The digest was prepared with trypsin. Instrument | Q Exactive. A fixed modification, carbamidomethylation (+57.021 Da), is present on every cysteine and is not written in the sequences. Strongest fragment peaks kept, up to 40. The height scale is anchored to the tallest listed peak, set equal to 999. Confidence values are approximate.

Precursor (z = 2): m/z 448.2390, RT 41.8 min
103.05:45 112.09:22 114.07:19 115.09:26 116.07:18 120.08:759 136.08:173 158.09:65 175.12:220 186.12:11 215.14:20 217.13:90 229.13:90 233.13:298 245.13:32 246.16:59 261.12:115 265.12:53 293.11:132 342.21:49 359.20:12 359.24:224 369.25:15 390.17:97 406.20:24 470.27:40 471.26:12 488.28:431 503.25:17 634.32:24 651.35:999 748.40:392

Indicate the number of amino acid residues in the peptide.
It has 7 residues.

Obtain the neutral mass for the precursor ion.
From (m/z − 1.00728) × 2 we get 894.463 Da.

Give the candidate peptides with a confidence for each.
1. FPYEIAR (firm, 99%)

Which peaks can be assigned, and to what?
112.09	imm R-NH3
120.08	imm F
136.08	imm Y
158.09	y(1)-NH3+
175.12	y(1)+
217.13	a(2)+
229.13	y(2)-NH3+
233.13	int. PY-CO
245.13	b(2)+
246.16	y(2)+
261.12	int. PY
265.12	int. YE-CO
293.11	int. YE
342.21	y(3)-NH3+
359.24	y(3)+
390.17	int. PYE
406.20	int. YEI
470.27	y(4)-H2O+
471.26	y(4)-NH3+
488.28	y(4)+
503.25	int. PYEI
634.32	y(5)-NH3+
651.35	y(5)+
748.40	y(6)+

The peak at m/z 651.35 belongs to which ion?
The ion observed at m/z 651.35 is y(5)+. It represents the last 5 residues (YEIAR), charge 1+.

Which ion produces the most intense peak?
Ion y(5)+ is the peak at m/z 651.35: the last 5 residues (YEIAR), charge 1+.

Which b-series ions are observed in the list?
b2.